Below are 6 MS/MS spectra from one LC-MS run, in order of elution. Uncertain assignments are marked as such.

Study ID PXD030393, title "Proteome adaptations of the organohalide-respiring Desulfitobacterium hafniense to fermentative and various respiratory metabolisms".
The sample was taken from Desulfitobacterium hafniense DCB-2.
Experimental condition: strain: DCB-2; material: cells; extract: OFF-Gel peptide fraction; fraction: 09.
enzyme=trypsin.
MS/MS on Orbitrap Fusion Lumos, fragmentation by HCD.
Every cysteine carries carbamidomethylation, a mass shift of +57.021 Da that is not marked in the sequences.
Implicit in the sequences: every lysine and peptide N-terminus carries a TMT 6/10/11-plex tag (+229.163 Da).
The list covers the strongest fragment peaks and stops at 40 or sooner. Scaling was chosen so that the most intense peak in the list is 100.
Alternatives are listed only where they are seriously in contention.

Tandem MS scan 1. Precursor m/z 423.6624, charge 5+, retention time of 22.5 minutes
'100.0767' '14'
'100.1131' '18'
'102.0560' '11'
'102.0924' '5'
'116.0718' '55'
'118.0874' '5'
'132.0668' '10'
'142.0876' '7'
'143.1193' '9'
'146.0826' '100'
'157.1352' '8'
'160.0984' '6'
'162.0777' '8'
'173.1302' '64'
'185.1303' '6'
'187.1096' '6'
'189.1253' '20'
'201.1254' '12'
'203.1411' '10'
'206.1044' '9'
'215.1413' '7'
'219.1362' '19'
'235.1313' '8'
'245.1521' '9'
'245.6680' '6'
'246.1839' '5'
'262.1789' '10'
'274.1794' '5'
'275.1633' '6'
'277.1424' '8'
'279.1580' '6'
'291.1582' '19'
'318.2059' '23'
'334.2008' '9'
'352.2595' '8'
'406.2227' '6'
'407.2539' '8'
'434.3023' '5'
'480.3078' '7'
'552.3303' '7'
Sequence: none found

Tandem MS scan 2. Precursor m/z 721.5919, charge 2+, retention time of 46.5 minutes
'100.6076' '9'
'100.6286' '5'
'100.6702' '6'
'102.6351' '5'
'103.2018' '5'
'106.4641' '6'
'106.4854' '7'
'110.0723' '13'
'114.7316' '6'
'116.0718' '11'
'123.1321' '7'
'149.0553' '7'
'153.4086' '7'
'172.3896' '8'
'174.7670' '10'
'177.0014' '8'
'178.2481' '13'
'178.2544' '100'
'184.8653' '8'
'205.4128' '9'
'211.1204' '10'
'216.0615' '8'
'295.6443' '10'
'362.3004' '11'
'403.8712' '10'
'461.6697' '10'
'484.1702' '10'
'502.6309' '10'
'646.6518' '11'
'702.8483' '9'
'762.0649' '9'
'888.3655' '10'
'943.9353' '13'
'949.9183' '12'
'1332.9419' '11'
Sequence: no confident match

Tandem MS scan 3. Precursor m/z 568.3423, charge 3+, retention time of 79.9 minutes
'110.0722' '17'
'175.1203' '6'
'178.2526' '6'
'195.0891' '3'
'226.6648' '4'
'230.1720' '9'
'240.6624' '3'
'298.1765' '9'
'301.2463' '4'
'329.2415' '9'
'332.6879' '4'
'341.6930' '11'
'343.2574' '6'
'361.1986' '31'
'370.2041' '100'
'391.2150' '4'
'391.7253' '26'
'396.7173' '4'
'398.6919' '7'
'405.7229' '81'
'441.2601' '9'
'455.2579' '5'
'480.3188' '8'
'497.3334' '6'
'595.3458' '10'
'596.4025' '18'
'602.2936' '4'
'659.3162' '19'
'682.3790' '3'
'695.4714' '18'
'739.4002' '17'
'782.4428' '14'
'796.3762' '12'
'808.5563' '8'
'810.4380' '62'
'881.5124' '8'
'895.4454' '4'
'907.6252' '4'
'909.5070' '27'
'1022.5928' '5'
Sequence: unidentified

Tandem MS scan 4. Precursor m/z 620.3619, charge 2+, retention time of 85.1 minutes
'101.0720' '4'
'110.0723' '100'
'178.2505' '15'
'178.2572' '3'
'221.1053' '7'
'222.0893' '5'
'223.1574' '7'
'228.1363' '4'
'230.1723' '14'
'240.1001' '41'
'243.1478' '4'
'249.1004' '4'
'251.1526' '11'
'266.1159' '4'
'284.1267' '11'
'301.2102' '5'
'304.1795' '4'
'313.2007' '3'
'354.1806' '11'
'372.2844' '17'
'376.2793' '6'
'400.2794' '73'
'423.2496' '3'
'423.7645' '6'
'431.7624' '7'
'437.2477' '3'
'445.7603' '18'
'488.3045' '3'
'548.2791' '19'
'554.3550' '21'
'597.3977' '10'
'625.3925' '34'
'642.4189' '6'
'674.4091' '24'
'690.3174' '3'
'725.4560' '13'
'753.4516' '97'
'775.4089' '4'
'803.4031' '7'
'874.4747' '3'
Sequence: unidentified

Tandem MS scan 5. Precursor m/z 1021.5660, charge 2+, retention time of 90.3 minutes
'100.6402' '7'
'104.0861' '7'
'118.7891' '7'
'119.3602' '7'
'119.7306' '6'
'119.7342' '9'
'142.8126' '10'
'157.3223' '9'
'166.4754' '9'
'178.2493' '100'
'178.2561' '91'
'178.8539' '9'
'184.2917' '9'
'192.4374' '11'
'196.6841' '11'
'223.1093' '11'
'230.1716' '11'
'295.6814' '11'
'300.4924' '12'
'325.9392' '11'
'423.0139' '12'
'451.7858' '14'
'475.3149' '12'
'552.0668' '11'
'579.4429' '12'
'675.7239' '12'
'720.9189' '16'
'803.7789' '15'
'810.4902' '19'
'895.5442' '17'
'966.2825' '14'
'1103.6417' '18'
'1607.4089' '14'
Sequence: no confident match

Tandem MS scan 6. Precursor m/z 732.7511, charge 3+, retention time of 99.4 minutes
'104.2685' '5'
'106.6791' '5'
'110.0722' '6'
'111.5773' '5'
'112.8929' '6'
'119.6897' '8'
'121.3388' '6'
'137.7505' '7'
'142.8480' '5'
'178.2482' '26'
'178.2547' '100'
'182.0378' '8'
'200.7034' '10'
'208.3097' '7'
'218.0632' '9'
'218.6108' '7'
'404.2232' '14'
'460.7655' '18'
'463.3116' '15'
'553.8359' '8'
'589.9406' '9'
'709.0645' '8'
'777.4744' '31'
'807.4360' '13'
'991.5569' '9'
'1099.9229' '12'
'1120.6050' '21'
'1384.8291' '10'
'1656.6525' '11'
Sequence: HSGPAQLAEWLGGTVSK
Est. probability: 90%
What each peak is:
mz,ion
463.31,y2
777.47,y6
807.44,b6
404.22,b6²⁺
460.77,b7²⁺
991.56,b8
1120.61,b9
110.07,imm(H)